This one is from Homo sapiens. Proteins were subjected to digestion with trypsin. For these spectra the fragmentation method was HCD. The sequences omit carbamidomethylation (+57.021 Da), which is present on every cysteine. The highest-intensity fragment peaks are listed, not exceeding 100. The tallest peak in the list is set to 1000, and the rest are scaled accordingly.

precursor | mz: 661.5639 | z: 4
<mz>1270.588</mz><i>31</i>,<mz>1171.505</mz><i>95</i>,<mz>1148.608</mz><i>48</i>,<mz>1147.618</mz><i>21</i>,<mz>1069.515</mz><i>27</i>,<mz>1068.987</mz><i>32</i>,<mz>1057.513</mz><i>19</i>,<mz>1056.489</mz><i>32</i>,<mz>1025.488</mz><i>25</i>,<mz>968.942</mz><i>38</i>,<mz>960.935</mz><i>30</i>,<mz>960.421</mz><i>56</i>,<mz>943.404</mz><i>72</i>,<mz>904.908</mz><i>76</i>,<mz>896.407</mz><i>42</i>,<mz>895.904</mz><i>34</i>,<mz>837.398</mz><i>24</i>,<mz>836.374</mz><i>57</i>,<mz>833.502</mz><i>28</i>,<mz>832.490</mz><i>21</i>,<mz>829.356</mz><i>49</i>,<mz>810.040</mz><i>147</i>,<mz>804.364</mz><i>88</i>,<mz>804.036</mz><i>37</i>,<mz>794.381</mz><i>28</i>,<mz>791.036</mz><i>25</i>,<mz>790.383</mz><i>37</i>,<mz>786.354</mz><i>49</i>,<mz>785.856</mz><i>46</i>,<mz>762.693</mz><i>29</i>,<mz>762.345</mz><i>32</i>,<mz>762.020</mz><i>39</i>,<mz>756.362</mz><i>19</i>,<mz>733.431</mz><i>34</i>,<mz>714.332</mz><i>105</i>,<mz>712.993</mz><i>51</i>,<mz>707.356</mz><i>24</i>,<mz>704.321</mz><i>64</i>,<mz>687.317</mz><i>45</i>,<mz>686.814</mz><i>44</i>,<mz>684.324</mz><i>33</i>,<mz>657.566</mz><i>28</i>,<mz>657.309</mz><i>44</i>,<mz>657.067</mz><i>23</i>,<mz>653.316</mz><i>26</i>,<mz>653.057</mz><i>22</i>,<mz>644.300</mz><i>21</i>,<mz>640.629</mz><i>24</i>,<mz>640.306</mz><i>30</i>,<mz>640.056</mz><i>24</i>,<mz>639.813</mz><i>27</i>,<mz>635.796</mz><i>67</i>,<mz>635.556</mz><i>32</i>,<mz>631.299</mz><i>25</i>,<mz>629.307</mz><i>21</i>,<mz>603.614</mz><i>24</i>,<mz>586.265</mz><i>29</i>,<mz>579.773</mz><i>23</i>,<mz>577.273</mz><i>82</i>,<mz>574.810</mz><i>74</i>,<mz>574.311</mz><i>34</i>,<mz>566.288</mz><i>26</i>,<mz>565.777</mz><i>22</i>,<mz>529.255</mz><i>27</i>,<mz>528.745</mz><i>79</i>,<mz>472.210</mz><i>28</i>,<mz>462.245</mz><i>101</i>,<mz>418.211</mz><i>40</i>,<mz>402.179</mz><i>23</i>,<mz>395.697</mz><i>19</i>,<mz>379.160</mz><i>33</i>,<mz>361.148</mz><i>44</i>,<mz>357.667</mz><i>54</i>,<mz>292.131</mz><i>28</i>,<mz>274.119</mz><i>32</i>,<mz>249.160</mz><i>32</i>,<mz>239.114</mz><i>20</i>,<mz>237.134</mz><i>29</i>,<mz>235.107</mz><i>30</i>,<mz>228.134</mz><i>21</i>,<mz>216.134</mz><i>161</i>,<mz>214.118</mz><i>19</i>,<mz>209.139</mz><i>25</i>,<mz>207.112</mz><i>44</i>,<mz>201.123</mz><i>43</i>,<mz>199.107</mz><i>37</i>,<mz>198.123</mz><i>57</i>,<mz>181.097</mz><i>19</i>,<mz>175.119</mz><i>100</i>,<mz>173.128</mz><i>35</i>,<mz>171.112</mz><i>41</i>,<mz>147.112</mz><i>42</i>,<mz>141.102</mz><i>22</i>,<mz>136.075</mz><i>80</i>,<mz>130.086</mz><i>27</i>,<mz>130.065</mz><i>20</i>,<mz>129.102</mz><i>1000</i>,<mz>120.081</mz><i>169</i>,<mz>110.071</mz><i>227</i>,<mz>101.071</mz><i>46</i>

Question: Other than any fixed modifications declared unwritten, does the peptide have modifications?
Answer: Negative.

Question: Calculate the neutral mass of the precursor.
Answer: Applying (m/z − 1.00728) × 4 yields 2642.226 Da.

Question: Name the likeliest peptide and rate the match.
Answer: SKGSFSIQHTYHVDINDHDWTR - almost certain

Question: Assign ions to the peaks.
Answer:
  101.07 imm. Q
  110.07 imm. H
  120.08 imm. F
  136.08 imm. Y
  173.13 internal SI-CO
  175.12 y1
  198.12 b2-H2O
  199.11 b2-NH3
  201.12 internal SI
  207.11 internal SF-CO
  209.14 internal HV-CO
  216.13 b2
  228.13 internal IN
  235.11 internal SF
  237.13 internal HV
  239.11 internal HT
  274.12 internal GSF-H2O
  292.13 internal GSF
  357.67 y5++
  379.16 internal GSFS
  402.18 internal HTY
  418.21 b8++
  462.25 y3
  472.21 y7++
  528.75 y8++
  577.27 y4
  586.27 y9++
  603.61 y14+++
  635.80 y10++
  657.07 prec-H2O++++
  657.31 prec-NH3++++
  657.57 prec-NH3++++ isotope
  704.32 y11++
  712.99 y17+++
  714.33 y5
  762.02 y18+++
  785.86 y12++
  786.35 y12++ isotope
  791.04 y19+++
  794.38 b14++
  810.04 y20+++
  829.36 y6
  836.37 y13++
  895.90 y14-H2O++
  896.41 y14-NH3++
  904.91 y14++
  943.40 y7
  960.42 y15-NH3++
  968.94 y15++
  1025.49 y16++
  1056.49 y8
  1068.99 y17++
  1171.51 y9
  1270.59 y10

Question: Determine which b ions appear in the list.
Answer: b2, b8 and b14.

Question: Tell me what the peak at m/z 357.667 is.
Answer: The peak at m/z 357.667 is y5++: the last 5 residues (HDWTR), charge 2+.